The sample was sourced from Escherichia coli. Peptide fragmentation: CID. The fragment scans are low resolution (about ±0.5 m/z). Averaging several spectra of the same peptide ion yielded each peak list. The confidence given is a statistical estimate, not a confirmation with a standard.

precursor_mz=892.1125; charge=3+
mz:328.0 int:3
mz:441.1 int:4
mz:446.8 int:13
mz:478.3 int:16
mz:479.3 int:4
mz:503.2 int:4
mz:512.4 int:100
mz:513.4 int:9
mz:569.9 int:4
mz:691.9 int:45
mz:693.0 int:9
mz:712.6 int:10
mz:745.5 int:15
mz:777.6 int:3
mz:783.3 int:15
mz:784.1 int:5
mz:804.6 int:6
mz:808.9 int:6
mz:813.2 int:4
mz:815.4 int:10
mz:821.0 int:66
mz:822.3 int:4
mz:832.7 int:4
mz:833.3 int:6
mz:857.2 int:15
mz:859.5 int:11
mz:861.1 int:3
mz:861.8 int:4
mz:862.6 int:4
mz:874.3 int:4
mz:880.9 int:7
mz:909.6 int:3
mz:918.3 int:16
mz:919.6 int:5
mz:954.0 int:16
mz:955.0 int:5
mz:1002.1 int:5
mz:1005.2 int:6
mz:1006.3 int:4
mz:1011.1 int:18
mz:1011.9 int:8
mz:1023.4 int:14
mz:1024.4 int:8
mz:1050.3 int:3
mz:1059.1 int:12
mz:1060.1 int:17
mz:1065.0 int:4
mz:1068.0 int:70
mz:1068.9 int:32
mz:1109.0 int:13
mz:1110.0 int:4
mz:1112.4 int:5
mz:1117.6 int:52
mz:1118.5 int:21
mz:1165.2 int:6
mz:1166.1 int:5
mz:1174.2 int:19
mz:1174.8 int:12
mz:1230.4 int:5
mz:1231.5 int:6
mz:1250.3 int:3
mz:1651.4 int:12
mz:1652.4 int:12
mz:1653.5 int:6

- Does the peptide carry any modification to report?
  The answer is no.

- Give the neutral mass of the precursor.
  2673.316 Da, the result of (m/z minus 1.00728) times 3.

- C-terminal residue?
  That is arginine (R).

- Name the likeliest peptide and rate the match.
  VDILVNNAGGGGPKPFDMPMADFRR (confidence 99%)

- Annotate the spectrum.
  441.1: b4
446.8: y7²⁺
478.3: y3
479.3: y3 M+1
512.4: y8²⁺ or a5
569.9: y9²⁺
691.9: y11²⁺
712.6: y20³⁺
745.5: y21³⁺
783.3: y22³⁺
804.6: y13²⁺
821.0: y23³⁺
859.5: y24³⁺
880.9: y16-H2O²⁺
909.6: y17-H2O²⁺
918.3: y17²⁺
954.0: y18²⁺
1002.1: y19-H2O²⁺
1011.1: y19²⁺
1023.4: y8
1024.4: y8 M+1
1059.1: y20-H2O²⁺
1068.0: y20²⁺
1109.0: y21-NH3²⁺ or y21-H2O²⁺
1117.6: y21²⁺
1165.2: y22-H2O²⁺
1174.2: y22²⁺

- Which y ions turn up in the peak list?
  y3, y7, y8, y9, y11, y13, y17, y18, y19, y20, y21, y22, y23 and y24.

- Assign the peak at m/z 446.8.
  The ion y7²⁺ gives the peak at m/z 446.8; it corresponds to the last 7 residues (PMADFRR), charge 2+.